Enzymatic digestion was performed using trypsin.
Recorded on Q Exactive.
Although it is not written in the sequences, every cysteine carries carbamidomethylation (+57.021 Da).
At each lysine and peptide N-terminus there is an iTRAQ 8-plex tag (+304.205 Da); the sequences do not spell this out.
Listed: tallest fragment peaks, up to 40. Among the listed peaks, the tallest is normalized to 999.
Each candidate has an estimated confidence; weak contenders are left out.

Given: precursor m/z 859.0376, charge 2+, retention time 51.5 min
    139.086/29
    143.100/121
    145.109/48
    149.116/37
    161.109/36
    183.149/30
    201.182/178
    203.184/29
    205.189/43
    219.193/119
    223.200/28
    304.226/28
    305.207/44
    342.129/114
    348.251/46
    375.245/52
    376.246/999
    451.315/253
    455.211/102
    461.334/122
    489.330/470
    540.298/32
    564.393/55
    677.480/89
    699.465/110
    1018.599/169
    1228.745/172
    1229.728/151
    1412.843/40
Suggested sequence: AIPLPEDIIK
Match probability: 99%
Formula: C66[13C]14H137N17[15N]2O21
Error: -2.3 ppm
Matched intensity: 72%
From protein: Liver-type fatty acid-binding protein (L-FABP, A8WCI7)
Location: 21-30
Protein's organism: Ctenopharyngodon idella
Neutral mass: 1716.061 Da
Fragment assignments:
342.129	internal PED
348.251	a1
376.246	b1
451.315	y1
455.211	internal LPED
461.334	a2
489.330	b2
564.393	y2
677.480	y3
699.465	b4
1018.599	y6
1228.745	y8